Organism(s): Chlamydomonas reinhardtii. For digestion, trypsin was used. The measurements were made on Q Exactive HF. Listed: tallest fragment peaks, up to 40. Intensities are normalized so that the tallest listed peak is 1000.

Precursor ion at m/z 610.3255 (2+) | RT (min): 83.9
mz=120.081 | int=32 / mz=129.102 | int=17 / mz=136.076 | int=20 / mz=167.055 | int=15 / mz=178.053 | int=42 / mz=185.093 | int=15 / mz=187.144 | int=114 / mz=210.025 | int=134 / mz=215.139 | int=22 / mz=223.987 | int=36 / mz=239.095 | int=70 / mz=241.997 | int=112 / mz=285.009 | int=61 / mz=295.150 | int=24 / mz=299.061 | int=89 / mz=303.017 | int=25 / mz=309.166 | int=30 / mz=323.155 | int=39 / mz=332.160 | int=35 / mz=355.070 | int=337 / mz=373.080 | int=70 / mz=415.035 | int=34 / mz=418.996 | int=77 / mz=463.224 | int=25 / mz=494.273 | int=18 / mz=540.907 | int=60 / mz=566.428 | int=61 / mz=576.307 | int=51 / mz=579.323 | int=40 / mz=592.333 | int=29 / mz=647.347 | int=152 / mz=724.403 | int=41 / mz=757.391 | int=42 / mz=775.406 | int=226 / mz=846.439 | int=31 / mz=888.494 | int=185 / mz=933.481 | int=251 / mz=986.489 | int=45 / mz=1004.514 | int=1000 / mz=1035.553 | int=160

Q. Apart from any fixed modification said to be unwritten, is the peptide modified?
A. Negative.

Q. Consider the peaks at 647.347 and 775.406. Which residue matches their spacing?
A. With a residue mass of 128.059, glutamine (Q) matches the gap of 128.059.

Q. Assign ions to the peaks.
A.
y4: 463.22
y5 +L: 576.31
y6 +A: 647.35
y7 +Q: 775.41
y8 +L: 888.49
y9 +F: 1035.55
b2 +SP: 185.09
b3 +F: 332.16
y7-18: 757.39
Imm-F: 120.08

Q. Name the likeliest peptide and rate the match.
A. SPFLQALSNSR
Estimated confidence: 0.99

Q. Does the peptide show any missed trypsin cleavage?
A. Count: 0.

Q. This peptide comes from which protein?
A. Uncharacterized protein (CHLRE_05g232752v5, A0A2K3DRW2), residues 454 to 464.

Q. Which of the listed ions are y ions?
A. y4, y5, y6, y7, y8 and y9.